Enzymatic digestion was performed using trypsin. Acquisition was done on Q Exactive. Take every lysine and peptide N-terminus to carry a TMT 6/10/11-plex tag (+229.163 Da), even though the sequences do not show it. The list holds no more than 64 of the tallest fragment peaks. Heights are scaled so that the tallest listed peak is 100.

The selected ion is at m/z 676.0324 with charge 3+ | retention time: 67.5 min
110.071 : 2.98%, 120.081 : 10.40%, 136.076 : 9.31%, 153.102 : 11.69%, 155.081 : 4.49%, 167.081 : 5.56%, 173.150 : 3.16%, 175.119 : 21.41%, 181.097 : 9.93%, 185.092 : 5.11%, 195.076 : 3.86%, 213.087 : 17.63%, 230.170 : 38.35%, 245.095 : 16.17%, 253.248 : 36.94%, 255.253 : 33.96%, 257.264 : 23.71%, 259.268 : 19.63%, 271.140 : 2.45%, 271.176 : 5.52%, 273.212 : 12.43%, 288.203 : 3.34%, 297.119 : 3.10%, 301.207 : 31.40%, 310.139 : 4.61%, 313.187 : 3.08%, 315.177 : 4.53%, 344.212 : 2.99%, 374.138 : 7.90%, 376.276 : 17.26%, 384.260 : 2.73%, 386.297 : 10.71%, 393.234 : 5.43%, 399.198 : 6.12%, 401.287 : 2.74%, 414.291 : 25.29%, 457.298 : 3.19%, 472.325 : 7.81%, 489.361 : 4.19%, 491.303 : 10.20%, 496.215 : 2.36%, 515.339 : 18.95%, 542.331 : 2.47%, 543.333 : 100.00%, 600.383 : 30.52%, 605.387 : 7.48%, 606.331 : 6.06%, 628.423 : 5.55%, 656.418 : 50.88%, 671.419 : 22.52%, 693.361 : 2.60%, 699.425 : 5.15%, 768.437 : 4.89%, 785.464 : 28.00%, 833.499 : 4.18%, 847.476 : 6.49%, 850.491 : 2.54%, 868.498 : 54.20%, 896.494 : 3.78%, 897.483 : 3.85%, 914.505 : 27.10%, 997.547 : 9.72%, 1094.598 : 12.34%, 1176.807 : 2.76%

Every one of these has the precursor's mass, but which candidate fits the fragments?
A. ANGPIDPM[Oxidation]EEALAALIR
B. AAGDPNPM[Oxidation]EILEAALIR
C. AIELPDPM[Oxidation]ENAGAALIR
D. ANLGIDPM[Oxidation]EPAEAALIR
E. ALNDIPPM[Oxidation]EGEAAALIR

Choice C (AIELPDPM[Oxidation]ENAGAALIR).

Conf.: 99%
Marked peaks:
175.119	y1
288.203	y2
401.287	y3
472.325	y4
600.383	y6
671.419	y7
785.464	y8
393.234	y8(2+)
914.505	y9
301.207	b1
414.291	b2
543.333	b3
656.418	b4
868.498	b6
271.176	y2-NH3
384.260	y3-NH3
768.437	y8-NH3
896.494	y9-H2O
897.483	y9-NH3
997.547	y10-CH4SO
1094.598	y11-CH4SO
850.491	b6-H2O
273.212	a1
386.297	a2
515.339	a3
628.423	a4
185.092	int. PD-CO
213.087	int. PD
245.095	int. PM[Oxidation]
271.140	int. AGAA
310.139	int. PDP
313.187	int. GAAL
374.138	int. PM[Oxidation]E
230.170	cleaved tag